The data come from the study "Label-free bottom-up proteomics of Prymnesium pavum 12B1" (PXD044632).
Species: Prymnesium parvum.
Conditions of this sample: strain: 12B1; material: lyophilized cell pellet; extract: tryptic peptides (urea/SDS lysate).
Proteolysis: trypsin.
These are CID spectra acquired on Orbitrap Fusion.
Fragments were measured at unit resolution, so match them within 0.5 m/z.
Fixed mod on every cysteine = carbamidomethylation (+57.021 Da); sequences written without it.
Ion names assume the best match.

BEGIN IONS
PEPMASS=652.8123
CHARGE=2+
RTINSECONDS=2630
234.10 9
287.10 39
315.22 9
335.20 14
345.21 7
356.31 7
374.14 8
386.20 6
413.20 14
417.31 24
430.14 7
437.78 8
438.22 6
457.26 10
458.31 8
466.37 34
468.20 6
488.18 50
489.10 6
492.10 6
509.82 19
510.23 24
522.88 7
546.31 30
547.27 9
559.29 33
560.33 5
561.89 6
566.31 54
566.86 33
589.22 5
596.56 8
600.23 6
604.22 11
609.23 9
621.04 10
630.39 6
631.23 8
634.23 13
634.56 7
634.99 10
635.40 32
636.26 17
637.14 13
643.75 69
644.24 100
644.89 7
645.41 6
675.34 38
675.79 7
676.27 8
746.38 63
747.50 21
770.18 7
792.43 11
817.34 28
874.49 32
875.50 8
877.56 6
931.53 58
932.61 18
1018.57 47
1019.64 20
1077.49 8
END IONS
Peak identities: 417.31 y3, 546.31 y4, 675.34 y5, 746.38 y6, 817.34 y7, 874.49 y8, 437.78 y8 2+, 931.53 y9, 466.37 y9 2+, 1018.57 y10, 510.23 y10 2+, 566.31 y11 2+, 287.10 b2, 374.14 b3, 488.18 b5, 559.29 b6, 630.39 b7, 457.26 y9-H2O 2+, 356.31 b3-H2O, 413.20 b4-H2O, 644.24 precursor-H2O 2+, 489.10 b5 13C, 547.27 y4 13C, 560.33 b6 13C, 747.50 y6 13C, 875.50 y8 13C, 932.61 y9 13C, 1019.64 y10 13C
Putative peptide: [Acetyl]-MLSGGAAEENKR (prob. 0.99)
Mods: acetylation on the N-terminus; Calculated monoisotopic mass: 1303.6190 Da; Precursor mass error: -6.9 ppm; Bond coverage: 9 of 11; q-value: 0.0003; Protein's organism: Prymnesium parvum